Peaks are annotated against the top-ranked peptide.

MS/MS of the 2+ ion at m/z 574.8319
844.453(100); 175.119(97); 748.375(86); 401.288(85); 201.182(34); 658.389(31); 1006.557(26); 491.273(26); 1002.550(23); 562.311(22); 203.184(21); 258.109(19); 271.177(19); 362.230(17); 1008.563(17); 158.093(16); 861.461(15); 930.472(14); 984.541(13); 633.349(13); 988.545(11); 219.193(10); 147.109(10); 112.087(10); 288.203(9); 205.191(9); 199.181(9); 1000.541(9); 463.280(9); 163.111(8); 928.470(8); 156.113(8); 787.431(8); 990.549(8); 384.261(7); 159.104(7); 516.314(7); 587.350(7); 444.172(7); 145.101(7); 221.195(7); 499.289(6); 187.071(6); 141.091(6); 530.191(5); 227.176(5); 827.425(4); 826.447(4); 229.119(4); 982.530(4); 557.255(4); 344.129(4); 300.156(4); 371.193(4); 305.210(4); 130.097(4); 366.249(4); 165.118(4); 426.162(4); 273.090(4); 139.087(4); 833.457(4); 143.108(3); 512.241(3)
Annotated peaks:
ion	m/z
y1	175.119
y2	288.203
y3	401.288
y4	516.314
y5	587.350
y6	658.389
y7	787.431
b1	362.230
b2	491.273
b3	562.311
b4	633.349
b5	748.375
b6	861.461
y1-NH3	158.093
y2-NH3	271.177
y3-NH3	384.261
y4-NH3	499.289
a2	463.280
internal AD	187.071
internal LL-CO	199.181
internal LL	227.176
internal DL	229.119
internal AAD	258.109
internal ADL	300.156
internal AADL	371.193
R-NH3 immonium	112.087
whole tag	305.210
Leading candidate: (+304.21)-GEAADLLR
How sure: high
Lower-ranked matches: none close
Modified residues: an iTRAQ 8-plex tag on the N-terminus
Explained intensity: 56%
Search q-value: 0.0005
Protein match: Caveolae associated protein 1 (CAVIN1, A0A452FLJ3)
Position in protein: 355-362

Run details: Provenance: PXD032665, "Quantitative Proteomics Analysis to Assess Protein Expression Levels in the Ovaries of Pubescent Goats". Species of origin: Capra hircus. Sample conditions: strain: Anhui white goat; material: ovary; itraq mix: prepubertal and pubertal ovaries. Proteins were cut into peptides with trypsin. Measured on Q Exactive HF.